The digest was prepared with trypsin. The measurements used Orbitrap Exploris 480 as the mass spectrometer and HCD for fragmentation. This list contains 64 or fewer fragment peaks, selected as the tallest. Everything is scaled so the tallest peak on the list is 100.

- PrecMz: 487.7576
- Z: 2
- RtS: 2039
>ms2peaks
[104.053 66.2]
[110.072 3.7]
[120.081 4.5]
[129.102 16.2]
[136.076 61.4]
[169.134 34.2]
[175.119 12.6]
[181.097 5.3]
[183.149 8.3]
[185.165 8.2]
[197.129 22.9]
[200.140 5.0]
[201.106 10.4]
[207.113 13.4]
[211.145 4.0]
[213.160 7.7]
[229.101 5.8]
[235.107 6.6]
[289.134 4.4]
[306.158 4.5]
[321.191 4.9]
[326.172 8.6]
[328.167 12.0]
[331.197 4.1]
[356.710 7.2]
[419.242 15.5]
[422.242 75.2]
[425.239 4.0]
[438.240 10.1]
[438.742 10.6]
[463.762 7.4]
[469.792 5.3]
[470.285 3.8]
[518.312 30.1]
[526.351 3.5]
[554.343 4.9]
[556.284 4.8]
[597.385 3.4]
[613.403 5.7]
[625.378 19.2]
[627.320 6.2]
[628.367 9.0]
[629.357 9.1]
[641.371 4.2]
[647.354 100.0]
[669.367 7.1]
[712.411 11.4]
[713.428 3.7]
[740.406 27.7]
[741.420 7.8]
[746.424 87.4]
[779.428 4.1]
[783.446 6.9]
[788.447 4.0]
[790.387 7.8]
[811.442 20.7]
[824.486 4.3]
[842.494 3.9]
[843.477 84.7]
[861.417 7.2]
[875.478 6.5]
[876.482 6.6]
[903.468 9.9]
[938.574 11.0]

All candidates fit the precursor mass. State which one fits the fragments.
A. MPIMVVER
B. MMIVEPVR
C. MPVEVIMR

Choose C, MPVEVIMR. In terms of matched b and y ions, the counts are 5 for A, 3 for B and 12 for C.

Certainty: very likely
Fragment ions: 104.053 (imm. M), 169.134 (internal-PV-CO), 175.119 (y(1)), 185.165 (internal-VI-CO), 197.129 (internal-PV), 201.106 (a(2)), 213.160 (internal-VI), 229.101 (b(2)), 289.134 (y(2)-NH3), 306.158 (y(2)), 326.172 (internal-PVE), 328.167 (b(3)), 419.242 (y(3)), 422.242 (y(7) 2+), 425.239 (internal-PVEV), 518.312 (y(4)), 556.284 (b(5)), 641.371 (a(6)), 647.354 (y(5)), 669.367 (b(6)), 746.424 (y(6)), 843.477 (y(7))